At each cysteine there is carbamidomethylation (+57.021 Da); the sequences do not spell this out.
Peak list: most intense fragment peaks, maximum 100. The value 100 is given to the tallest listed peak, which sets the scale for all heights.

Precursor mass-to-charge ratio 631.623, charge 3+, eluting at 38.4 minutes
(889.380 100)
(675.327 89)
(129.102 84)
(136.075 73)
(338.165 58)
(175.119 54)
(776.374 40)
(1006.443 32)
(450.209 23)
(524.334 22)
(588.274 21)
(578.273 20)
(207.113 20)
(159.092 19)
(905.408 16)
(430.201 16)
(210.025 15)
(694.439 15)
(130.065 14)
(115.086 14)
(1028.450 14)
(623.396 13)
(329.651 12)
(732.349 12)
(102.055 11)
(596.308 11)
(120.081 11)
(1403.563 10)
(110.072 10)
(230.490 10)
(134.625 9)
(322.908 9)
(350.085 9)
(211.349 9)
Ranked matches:
- ARSDGTWDVETPQGSMR: 0.99
Chemical formula: C77H121N25O29S | Calculated monoisotopic mass: 1891.8483 Da | Explained intensity: 53% | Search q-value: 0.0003 | Taxon: Homo sapiens | Observed mass: 1891.847 Da
Labelled peaks:
b8 889.38
y6 675.33
y6++ 338.17
y1 175.12
y7 776.37
y4 450.21
b6 588.27
y5 578.27
imm(W) 159.09
y8 905.41
b4 430.20
y6-NH3++ 329.65
imm(E) 102.06

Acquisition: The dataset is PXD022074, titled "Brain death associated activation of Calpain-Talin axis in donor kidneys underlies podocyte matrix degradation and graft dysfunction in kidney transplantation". Taxonomy: Homo sapiens. Conditions of this sample: run type: fraction series; material: kidney cortex biopsy, pooled; fraction: gel slice 08. Cleaved with trypsin. The data come from Q Exactive HF.